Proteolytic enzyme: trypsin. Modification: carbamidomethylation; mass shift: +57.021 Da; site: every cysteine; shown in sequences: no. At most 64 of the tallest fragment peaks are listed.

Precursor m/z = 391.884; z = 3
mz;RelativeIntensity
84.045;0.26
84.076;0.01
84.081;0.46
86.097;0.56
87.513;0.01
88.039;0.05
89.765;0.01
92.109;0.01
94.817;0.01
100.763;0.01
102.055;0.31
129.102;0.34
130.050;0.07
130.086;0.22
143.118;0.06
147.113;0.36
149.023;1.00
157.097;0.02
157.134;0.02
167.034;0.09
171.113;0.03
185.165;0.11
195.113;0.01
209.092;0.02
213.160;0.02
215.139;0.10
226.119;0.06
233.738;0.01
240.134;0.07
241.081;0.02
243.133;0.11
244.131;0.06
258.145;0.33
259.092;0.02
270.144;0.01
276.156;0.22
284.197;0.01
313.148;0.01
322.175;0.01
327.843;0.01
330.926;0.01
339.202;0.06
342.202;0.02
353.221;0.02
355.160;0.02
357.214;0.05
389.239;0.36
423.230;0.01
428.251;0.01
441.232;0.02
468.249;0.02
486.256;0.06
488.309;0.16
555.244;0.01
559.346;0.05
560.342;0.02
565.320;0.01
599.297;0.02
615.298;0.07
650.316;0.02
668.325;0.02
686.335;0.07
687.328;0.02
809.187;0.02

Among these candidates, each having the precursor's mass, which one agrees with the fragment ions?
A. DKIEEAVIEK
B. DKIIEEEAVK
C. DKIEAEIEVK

The answer is A. How many b and y ions match? 10 for A, 3 for B and 6 for C.

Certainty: firm, 99%
Ions assigned:
  86.097 imm. L/I
  84.081 imm. K-NH3
  147.113 y1
  389.239 y3
  129.102 y1-H2O
  258.145 y2-H2O
  102.055 imm. E
  84.045 imm. E-H2O
  276.156 y2
  130.086 y1-NH3
  488.309 y4
  243.133 int IE
  185.165 int VI-CO
  215.139 int IE-CO
  615.298 b5
  686.335 b6
  244.131 b2
  339.202 b3-H2O
  486.256 b4
  143.118 int AV-CO
  226.119 b2-H2O
  357.214 b3
  88.039 a1
  559.346 y5
  171.113 int AV
  213.160 int VI
  241.081 int EE-H2O
  668.325 b6-H2O
  259.092 int EE
  468.249 b4-H2O
  441.232 b8-NH3 2+
  342.202 int VIE
  284.197 int AVI